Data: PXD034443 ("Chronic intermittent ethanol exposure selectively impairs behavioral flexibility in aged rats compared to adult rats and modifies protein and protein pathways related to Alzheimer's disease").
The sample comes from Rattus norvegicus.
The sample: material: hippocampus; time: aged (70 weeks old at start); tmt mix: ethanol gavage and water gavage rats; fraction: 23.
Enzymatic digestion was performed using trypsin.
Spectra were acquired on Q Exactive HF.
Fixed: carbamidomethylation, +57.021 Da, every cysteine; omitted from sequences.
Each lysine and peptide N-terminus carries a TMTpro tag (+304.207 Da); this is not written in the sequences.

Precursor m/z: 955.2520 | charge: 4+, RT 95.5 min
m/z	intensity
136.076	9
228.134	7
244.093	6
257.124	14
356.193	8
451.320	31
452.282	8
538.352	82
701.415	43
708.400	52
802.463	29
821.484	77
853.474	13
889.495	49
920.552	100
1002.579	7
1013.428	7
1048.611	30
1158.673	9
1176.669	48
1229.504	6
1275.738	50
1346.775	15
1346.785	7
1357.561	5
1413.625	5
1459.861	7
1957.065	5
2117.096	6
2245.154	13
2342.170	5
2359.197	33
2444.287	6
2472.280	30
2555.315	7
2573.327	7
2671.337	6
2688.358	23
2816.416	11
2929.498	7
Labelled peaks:
* 136.076 = immonium Y
* 228.134 = int VQ
* 244.093 = int DQ
* 257.124 = int QQ
* 356.193 = int VQQ
* 451.320 = y1+
* 452.282 = b1+
* 538.352 = y2+
* 701.415 = y3+
* 708.400 = b3+
* 802.463 = y4+
* 821.484 = b4+
* 889.495 = y5+
* 920.552 = b5+
* 1002.579 = y6+
* 1048.611 = b6+
* 1176.669 = b7+
* 1275.738 = b8+
* 1346.775 = b9+
* 1459.861 = b10+
* 1957.065 = b15+
* 2117.096 = b16+
* 2245.154 = b17+
* 2342.170 = b18-NH3+
* 2359.197 = b18+
* 2444.287 = a19+
* 2472.280 = b19+
* 2555.315 = b20-H2O+
* 2573.327 = b20+
* 2671.337 = b21-NH3+
* 2688.358 = b21+
* 2816.416 = b22+
* 2929.498 = b23+
Peptide: FQQLVQQVALGTMAHCQNLTDQLSTYSK
Confidence: 0.99
Modifications: only the fixed ones
Formula: C154[13C]14H271N41[15N]4O51S2
Calculated mass: 3816.9788 Da
Intensity explained: 94%
Bond coverage: 22 of 27
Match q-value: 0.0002
From protein: Elongation factor Ts, mitochondrial (Tsfm, Q9QYU2)
Position in protein: 133-160
Organism: Rattus norvegicus
Precursor neutral mass: 3816.979 Da
Residues the ladder does not order: G11-H15